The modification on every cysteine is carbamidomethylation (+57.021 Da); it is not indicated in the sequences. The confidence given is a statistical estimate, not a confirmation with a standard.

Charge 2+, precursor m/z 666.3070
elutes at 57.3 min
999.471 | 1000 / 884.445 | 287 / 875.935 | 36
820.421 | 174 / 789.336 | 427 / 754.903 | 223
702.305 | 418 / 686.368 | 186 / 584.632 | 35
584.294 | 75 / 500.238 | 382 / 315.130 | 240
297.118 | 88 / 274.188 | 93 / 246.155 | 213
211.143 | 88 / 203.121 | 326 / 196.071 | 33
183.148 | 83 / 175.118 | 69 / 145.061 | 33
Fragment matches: y1 (175.12); y2 (246.16); y6 (702.31); y7 (789.34); y9 (999.47); y9++ (500.24); b2 (145.06); b4-H2O (315.13); internal PL-CO (183.15); internal PL (211.14)
Likeliest peptide: GSSTPLSPDEDAR [confident, 99%]
PTMs: none | Bond coverage: 6 of 12 | Species: Pseudomonas putida | Order taken from the database: G1-S2, S3-T4, P5-L6, P8-D11

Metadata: Derived from Pseudomonas putida KT2440. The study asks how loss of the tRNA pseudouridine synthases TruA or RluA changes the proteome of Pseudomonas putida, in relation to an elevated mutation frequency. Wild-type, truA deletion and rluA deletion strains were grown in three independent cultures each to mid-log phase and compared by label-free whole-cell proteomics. Experimental condition: strain: PaW85 (KT2440 isogenic); material: whole cells; genotype: rluA deletion; medium: M9 glucose + casamino acids; time: mid-log phase. The sample was digested using trypsin. Mass spectrometer used: LTQ Orbitrap XL.